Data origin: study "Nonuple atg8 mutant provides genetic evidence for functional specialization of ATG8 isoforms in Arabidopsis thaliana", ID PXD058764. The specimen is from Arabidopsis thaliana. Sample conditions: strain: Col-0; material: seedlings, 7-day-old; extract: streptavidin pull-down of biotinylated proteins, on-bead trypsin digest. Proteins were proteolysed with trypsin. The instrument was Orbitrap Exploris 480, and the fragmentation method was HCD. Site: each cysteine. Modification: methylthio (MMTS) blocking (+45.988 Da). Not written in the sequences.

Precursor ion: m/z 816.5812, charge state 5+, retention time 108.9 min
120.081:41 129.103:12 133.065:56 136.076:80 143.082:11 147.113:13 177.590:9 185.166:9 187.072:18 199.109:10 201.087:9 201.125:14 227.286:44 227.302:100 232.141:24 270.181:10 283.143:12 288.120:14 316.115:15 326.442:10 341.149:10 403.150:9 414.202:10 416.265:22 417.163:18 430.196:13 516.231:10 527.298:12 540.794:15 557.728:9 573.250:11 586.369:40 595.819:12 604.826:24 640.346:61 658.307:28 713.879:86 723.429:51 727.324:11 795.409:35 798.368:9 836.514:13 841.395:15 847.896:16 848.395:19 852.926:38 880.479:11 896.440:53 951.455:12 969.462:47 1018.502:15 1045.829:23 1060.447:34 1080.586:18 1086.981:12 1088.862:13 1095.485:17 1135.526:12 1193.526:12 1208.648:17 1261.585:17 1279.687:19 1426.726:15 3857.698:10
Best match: AATGEEVSAEDLGGATVHCTVSGVSDYFAQDELHGLAIGR, probability 0.90
Mods: only the fixed ones | Monoisotopic mass: 4077.8684 Da | Precursor error: +0.3 ppm | Explained intensity: 64%
Peak labels:
imm. F 120.081
imm. Y 136.076
b_2 143.082
int. GE 187.072
int. AE 201.087
int. TV 201.125
y_2 232.141
b_4-H2O 283.143
int. TGE 288.120
int. GEE 316.115
int. SAED 403.150
y_4 416.265
int. TGEE 417.163
b_5 430.196
y_10++ 540.794
y_6 586.369
y_11-H2O++ 595.819
y_11++ 604.826
y_12++ 640.346
b_7 658.307
y_13++ 713.879
y_7 723.429
b_8-H2O 727.324
y_14++ 795.409
b_9-H2O 798.368
y_8 836.514
b_18++ 848.395
y_15++ 852.926
y_16++ 896.440
y_28+++ 969.462
b_11 1060.447
y_10 1080.586
y_11 1208.648
y_12 1279.687